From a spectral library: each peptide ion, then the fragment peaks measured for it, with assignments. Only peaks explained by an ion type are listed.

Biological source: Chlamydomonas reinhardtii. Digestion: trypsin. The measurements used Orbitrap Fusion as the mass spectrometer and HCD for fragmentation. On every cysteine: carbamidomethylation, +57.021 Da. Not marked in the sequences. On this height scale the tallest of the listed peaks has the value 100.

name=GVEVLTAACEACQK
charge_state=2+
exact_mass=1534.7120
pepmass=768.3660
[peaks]
[129.102,42] = a2;
[130.086,6] = y1-NH3;
[133.043,8] = immonium C(cam);
[147.113,11] = y1;
[157.097,38] = b2;
[257.160,7] = y2-H2O;
[275.171,10] = y2;
[286.139,60] = b3;
[357.212,11] = a4;
[361.117,7] = int(ACE);
[385.208,35] = b4;
[417.190,7] = y3-H2O;
[435.201,32] = y3;
[470.297,9] = a5;
[498.292,12] = b5;
[506.239,22] = y4;
[521.147,7] = int(CEAC);
[599.339,7] = b6;
[635.282,13] = y5;
[652.368,6] = b7-H2O;
[759.361,12] = precursor-H2O++;
[795.314,41] = y6;
[866.350,87] = y7;
[937.387,53] = y8;
[1020.424,7] = y9-H2O;
[1038.434,100] = y9;
[1133.507,9] = y10-H2O;
[1151.517,45] = y10
Match probability: 99%

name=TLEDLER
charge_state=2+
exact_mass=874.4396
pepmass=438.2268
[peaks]
[158.093,2] = y1-NH3;
[175.119,14] = y1;
[187.144,100] = a2;
[215.139,15] = b2;
[243.134,4] = int(LE);
[245.077,2] = int(ED);
[287.135,3] = y2-NH3;
[304.161,5] = y2;
[331.160,1] = y5++;
[340.150,2] = int(LED-H2O);
[358.160,2] = int(LED);
[387.702,2] = y6++;
[400.219,2] = y3-NH3;
[417.245,21] = y3;
[515.246,1] = y4-NH3;
[532.272,23] = y4;
[643.305,9] = y5-H2O;
[661.315,83] = y5;
[774.398,7] = y6
Match probability: 99%

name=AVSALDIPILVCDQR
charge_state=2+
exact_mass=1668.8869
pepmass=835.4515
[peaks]
[131.081,2] = int(SA-CO);
[143.118,5] = a2;
[159.076,2] = int(SA);
[171.113,3] = b2;
[175.119,1] = y1;
[183.149,1] = int(IP-CO);
[185.128,1] = int(AL);
[211.144,2] = int(IP);
[229.118,1] = int(LD);
[240.134,5] = b3-H2O;
[258.145,5] = b3;
[272.160,3] = int(SAL);
[286.150,1] = y2-NH3;
[300.155,4] = int(ALD);
[303.177,11] = y2;
[311.171,11] = b4-H2O;
[324.228,2] = int(IPI);
[329.181,5] = b4;
[387.187,12] = int(SALD);
[413.239,1] = int(ALDI);
[414.271,2] = a5;
[418.204,1] = y3;
[424.254,1] = b5-H2O;
[442.266,4] = b5;
[500.765,2] = y8++;
[529.297,2] = a6;
[539.282,5] = b6-H2O;
[557.292,15] = b6;
[561.208,1] = y4-NH3;
[578.234,8] = y4;
[642.381,2] = a7;
[652.366,3] = b7-H2O;
[670.377,7] = b7;
[677.303,6] = y5;
[790.388,5] = y6;
[903.470,3] = y7;
[983.496,2] = y8-NH3;
[1000.524,100] = y8;
[1113.607,12] = y9;
[1228.634,16] = y10;
[1341.720,4] = y11;
[1499.789,2] = y13
Match probability: 99%

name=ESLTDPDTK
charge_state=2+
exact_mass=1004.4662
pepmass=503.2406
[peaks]
[129.103,4] = y1-H2O;
[147.113,7] = y1;
[189.087,7] = a2;
[199.071,24] = b2-H2O;
[217.082,14] = b2;
[230.150,6] = y2-H2O;
[248.161,37] = y2;
[312.155,12] = b3-H2O;
[413.202,12] = b4-H2O;
[460.240,100] = y4;
[575.267,34] = y5;
[658.304,9] = y6-H2O;
[676.315,36] = y6;
[789.398,15] = y7
Match probability: 99%

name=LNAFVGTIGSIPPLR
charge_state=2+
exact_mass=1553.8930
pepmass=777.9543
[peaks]
[120.081,21] = immonium F;
[228.134,40] = b2;
[299.171,43] = b3;
[482.308,100] = y4;
[682.421,19] = y6;
[739.446,64] = y7;
[852.530,33] = y8;
[953.579,19] = y9;
[1010.594,84] = y10;
[1109.666,39] = y11
Match probability: 99%

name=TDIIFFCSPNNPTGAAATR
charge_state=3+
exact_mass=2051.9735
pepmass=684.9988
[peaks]
[120.081,17] = immonium F;
[212.103,11] = int(PN);
[217.082,27] = b2;
[233.165,6] = int(IF-CO);
[261.160,9] = int(IF);
[267.149,8] = int(FF-CO);
[295.143,8] = int(FF);
[308.106,6] = int(FC);
[326.145,15] = int(PNN);
[330.166,62] = b3;
[347.203,8] = y3;
[372.703,29] = y8++;
[408.228,6] = int(IFF);
[415.255,11] = a4;
[418.241,13] = y4;
[443.250,17] = b4;
[455.175,8] = int(FFC);
[526.267,6] = y11-H2O++;
[535.273,19] = y11++;
[546.299,43] = y6;
[562.323,7] = a5;
[578.788,22] = y12++;
[590.318,13] = b5;
[647.348,31] = y7;
[726.390,18] = y8-H2O;
[732.338,6] = y14++;
[744.400,100] = y8;
[805.871,8] = y15++;
[858.444,18] = y9;
[1051.525,5] = y11-H2O;
[1069.537,32] = y11;
[1156.567,11] = y12
Match probability: 99%